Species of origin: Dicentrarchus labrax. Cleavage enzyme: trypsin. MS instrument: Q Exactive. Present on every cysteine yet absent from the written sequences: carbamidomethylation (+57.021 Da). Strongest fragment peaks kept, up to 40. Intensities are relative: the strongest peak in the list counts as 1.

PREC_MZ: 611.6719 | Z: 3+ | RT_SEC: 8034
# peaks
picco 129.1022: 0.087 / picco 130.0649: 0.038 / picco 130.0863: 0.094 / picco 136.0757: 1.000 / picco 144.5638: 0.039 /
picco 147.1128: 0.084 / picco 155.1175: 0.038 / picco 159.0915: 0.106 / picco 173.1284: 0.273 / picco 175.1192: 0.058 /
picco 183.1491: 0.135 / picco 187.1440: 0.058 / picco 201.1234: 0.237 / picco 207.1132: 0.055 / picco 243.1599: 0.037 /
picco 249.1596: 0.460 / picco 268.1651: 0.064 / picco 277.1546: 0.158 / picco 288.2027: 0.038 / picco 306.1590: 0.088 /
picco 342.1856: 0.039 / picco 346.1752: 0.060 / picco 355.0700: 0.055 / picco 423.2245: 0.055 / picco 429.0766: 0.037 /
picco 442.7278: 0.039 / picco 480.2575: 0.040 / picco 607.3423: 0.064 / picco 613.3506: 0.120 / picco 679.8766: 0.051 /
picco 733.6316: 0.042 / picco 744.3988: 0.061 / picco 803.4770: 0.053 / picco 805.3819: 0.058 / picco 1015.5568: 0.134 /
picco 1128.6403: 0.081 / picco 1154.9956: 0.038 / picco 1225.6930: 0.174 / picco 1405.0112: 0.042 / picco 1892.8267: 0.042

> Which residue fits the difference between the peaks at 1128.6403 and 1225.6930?
Difference 97.0527, in line with proline (P) (residue mass 97.0528).

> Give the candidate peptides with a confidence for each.
YLSIMPLGTIHAIFEK
Certainty: secure, 99%

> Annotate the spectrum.
129.1022: y1-H2O
130.0863: y1-NH3
136.0757: immonium Y
147.1128: y1
173.1284: internal-LS-CO
201.1234: internal-LS
249.1596: a2
268.1651: internal-PLG
277.1546: b2
342.1856: internal-IMP
346.1752: b3-H2O
423.2245: y3
607.3423: y5
613.3506: y11++
744.3988: y6
1015.5568: y9
1128.6403: y10
1225.6930: y11

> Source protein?
Oxysterol-binding protein (LOC127379171, A0A8C4ECZ2), residues 500 to 515.